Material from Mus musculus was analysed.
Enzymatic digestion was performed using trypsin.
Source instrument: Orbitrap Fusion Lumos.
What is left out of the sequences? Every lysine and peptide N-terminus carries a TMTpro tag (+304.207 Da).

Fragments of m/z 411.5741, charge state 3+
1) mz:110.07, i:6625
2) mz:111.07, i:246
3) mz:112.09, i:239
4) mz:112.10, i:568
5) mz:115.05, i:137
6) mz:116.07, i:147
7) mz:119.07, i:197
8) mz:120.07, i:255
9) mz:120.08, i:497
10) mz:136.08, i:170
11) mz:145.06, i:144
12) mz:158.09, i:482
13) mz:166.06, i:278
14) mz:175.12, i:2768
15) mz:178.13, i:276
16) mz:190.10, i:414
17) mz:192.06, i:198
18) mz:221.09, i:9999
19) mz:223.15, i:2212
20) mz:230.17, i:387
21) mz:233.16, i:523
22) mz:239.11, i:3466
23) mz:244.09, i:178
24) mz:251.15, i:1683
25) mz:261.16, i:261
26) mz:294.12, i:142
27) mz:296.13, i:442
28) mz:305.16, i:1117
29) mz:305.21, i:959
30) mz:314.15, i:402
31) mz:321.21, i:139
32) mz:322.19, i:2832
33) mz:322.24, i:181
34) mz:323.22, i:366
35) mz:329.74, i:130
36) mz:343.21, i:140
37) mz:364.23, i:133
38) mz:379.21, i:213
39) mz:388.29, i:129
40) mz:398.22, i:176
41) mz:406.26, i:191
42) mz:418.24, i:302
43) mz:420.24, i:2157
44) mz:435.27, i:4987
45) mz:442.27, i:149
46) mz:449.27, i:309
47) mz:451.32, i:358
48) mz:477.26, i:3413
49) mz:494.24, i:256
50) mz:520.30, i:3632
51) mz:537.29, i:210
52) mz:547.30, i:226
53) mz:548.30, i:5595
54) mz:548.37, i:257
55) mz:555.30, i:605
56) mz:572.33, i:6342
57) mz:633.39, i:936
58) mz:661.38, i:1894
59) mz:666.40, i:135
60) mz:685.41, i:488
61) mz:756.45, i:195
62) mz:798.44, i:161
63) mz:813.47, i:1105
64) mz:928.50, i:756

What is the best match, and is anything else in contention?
{"N[+0.9840]GAIHIFR": "very strong, 99%"}

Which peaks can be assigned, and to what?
{"Imm-H": 110.07, "y4+": 572.33, "b3+": 548.30, "y3+": 435.27, "a3+": 520.30, "b2+": 477.26, "y2+": 322.19, "y1+": 175.12, "int(IH-CO)": 223.15, "b1+": 420.24, "b4+": 661.38, "int(IH)": 251.15, "y2-NH3+": 305.16, "y7+": 813.47, "cleaved tag": 305.21, "a4+": 633.39, "y4-NH3+": 555.30, "int(IF-CO)": 233.16, "Imm-F": 120.08, "y5+": 685.41, "y1-NH3+": 158.09, "a2+": 449.27, "y3-NH3+": 418.24, "int(IF)": 261.16, "Imm-H isotope": 111.07, "Imm-R-NH3": 112.09, "int(GAIH)": 379.21, "y6+": 756.45, "int(HIF)": 398.22, "b5+": 798.44, "y5++": 343.21, "int(IHI)": 364.23}

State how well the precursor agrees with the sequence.
theoretical_mz=411.5739; error=+0.5 ppm.

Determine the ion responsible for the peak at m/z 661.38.
The annotation at m/z 661.38 is b4+, which stands for the first 4 residues (NGAI), charge 1+.

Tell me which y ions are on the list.
y1, y2, y3, y4, y5, y6 and y7.